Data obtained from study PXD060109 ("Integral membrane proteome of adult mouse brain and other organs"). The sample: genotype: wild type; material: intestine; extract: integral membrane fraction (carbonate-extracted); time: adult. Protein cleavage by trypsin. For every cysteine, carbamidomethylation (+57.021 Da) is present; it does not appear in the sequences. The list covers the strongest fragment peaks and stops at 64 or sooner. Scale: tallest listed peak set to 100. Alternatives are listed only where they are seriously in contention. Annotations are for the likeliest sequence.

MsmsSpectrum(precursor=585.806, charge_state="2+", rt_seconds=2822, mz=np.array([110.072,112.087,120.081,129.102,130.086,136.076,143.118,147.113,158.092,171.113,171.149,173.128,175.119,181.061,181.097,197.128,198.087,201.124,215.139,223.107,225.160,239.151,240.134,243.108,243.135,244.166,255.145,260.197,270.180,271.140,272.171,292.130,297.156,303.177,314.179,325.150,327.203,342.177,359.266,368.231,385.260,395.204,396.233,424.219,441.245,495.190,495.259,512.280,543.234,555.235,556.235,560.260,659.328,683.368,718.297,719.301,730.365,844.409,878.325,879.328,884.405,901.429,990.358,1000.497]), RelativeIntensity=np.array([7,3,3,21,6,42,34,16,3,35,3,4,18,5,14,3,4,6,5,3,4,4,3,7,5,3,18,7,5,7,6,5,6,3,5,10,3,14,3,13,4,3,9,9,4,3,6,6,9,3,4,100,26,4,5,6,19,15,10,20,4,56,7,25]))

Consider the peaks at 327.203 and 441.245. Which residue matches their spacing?
The spacing of 114.042 matches asparagine (N), whose residue mass is 114.043.

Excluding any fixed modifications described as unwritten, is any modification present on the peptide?
No.

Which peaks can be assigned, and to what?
[(112.087, "Imm-R-NH3"), (143.118, "a2"), (158.092, "y1-NH3"), (171.113, "b2"), (175.119, "y1"), (197.128, "internal VP"), (243.108, "internal GNA"), (270.180, "b3"), (271.140, "internal VGN"), (303.177, "y3"), (327.203, "b4"), (342.177, "internal VGNA"), (424.219, "b5-NH3"), (441.245, "b5"), (495.259, "b6-NH3"), (512.280, "b6"), (543.234, "y5-NH3"), (560.260, "y5"), (659.328, "y6"), (730.365, "y7"), (844.409, "y8"), (884.405, "y9-NH3"), (901.429, "y9"), (1000.497, "y10")]

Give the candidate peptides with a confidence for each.
AVVGNAVPCGAR
Estimated confidence: very strong

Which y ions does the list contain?
y1, y3, y5, y6, y7, y8, y9 and y10.

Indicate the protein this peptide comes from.
Endoplasmic reticulum transmembrane helix translocase (Atp13a1, Q9EPE9), residues 2 to 13.